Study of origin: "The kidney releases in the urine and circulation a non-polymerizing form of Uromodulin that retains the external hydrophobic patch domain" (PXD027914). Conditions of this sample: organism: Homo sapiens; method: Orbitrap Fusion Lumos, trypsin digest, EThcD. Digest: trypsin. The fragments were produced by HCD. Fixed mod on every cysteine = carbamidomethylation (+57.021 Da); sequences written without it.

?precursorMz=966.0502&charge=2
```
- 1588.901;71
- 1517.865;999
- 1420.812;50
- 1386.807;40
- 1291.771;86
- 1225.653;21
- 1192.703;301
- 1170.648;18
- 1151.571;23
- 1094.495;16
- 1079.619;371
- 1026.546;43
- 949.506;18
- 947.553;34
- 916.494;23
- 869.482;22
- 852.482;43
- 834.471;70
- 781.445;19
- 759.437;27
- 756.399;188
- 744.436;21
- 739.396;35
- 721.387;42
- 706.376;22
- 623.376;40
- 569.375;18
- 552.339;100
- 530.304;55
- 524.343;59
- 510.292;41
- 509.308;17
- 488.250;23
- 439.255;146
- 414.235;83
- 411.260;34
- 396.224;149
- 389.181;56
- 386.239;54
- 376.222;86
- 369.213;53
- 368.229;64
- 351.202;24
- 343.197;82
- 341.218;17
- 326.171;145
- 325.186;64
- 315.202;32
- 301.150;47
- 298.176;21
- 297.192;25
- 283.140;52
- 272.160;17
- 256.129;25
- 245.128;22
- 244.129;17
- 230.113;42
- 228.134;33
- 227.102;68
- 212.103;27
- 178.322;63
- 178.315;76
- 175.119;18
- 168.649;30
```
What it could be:
1) AGTLAPEVLLPIPEAGGVAR - 0.99
Modified residues: none
Precursor mass error: -1.5 ppm
Matched intensity: 75%
Cleavages seen: 11 of 19
Order taken from the database: A1-T3, L10-P11, P13-E14, A15-A19
Fragment matches: 175.119 is y(1), 212.103 is b(3)-18, 227.102 is internal PE, 228.134 is internal GVA, 230.113 is b(3), 272.160 is internal GTL, 315.202 is a(4), 325.186 is b(4)-18, 326.171 is internal PEV, 343.197 is b(4), 386.239 is a(5), 396.224 is b(5)-18, 414.235 is b(5), 439.255 is internal PEVL, 530.304 is y(6), 552.339 is internal PEVLL, 721.387 is b(8)-18, 739.396 is b(8), 756.399 is y(8), 759.437 is y(15)(2+), 834.471 is b(9)-18, 852.482 is b(9), 869.482 is y(9), 947.553 is b(10)-18, 949.506 is y(10)-17, 1079.619 is y(11), 1192.703 is y(12), 1291.771 is y(13), 1420.812 is y(14), 1517.865 is y(15), 1588.901 is y(16)